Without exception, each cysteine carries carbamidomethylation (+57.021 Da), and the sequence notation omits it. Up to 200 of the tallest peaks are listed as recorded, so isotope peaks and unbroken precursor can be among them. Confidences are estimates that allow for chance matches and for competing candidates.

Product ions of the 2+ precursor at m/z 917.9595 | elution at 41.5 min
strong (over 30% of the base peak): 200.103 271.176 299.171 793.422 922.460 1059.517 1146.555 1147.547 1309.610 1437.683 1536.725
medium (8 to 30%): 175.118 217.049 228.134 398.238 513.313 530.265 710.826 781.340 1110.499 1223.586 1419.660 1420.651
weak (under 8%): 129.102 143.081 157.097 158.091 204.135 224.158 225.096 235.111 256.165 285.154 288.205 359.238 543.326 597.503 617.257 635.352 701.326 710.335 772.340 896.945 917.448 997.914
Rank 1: [Carbamyl]-VGVVQYSHEGTFEAIR
Match confidence: 90%
PTMs: carbamylation on the N-terminus
Formula: C81H123N23O26
Monoisotopic mass: 1833.9010 Da
Error: +1.9 ppm
Bonds covered: 13 of 15
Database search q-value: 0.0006
Source protein: Collagen alpha-2(VI) chain (Col6a2, Q02788)
Protein positions: 675-690
Organism: Mus musculus
Neutral mass: 1833.904 Da
Fragment annotation: [(129.102, "int GV-CO"), (143.081, "b1"), (157.097, "int GV"), (158.091, "y1-NH3"), (175.118, "y1"), (200.103, "b2"), (225.096, "int SH"), (228.134, "int VQ"), (256.165, "int GVV"), (271.176, "a3"), (288.205, "y2"), (299.171, "b3"), (359.238, "y3"), (398.238, "b4"), (530.265, "y9(2+)"), (635.352, "y5"), (710.335, "y12-H2O(2+)"), (710.826, "y12-NH3(2+)"), (793.422, "y7"), (922.460, "y8"), (1059.517, "y9"), (1146.555, "y10"), (1309.610, "y11"), (1419.660, "y12-H2O"), (1420.651, "y12-NH3"), (1437.683, "y12"), (1536.725, "y13")]

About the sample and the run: Species: Mus musculus. Sample conditions: strain: C57BL/6; material: knee joint cartilage; health: osteoarthritis (anterior cruciate ligament transection). Protein digestion was performed with trypsin. What were the spectra measured on? Q Exactive HF.